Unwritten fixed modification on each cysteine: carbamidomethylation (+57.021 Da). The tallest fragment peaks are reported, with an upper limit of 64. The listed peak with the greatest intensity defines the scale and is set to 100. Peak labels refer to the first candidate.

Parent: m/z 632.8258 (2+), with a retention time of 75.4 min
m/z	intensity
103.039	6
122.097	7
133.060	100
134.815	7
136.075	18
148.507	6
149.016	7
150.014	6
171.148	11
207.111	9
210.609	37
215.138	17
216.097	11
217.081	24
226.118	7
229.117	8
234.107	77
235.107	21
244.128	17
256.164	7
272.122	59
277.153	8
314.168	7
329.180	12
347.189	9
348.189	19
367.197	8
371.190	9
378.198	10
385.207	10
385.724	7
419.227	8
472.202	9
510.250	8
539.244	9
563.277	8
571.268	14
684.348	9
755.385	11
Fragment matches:
* 133.060 = y1 +N
* 234.107 = y2 +T
* 347.189 = y3 +L
* 510.250 = y4 +Y
* 272.122 = b3 +GDV
* 371.190 = b4 +V
* 571.268 = b6 +EA
* 684.348 = b7 +L
* 755.385 = b8 +A
* 216.097 = y2-H2O
* 217.081 = y2-NH3
* 329.180 = y3-H2O
* 563.277 = y5-H2O
* 244.128 = a3
* 207.111 = internal AY-CO
* 215.138 = internal LT
* 229.117 = internal VE
* 235.107 = internal AY
* 256.164 = internal ALA
* 277.153 = internal YL
* 314.168 = internal DVV
* 348.189 = internal LAY
* 378.198 = internal YLT
* 385.207 = internal EALA
* 419.227 = internal ALAY
* 136.075 = imm. Y
Top hit: GDVVEALAYLTN
Assignment confidence: 99%
Calculated mass: 1263.6347 Da | Explained intensity: 80% | From protein: Huntingtin-interacting protein K-like (LOC116295739, A0A6P8HVY0) | Residues: 91-102 | Neutral mass: 1263.637 Da | Order not fixed by the main ion series: G1-V3, E5-A6

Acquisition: The sample comes from Actinia fragacea. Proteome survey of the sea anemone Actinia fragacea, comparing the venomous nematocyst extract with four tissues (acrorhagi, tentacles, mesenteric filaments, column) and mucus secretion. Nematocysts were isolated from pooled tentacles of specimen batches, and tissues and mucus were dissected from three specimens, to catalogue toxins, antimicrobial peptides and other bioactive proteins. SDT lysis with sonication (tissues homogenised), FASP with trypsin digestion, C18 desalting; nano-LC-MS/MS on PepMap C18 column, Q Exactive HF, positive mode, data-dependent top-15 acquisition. Sample details: extract: SDT buffer protein extract, trypsin digest. Protease: trypsin. Mass spectrometer used: Q Exactive HF.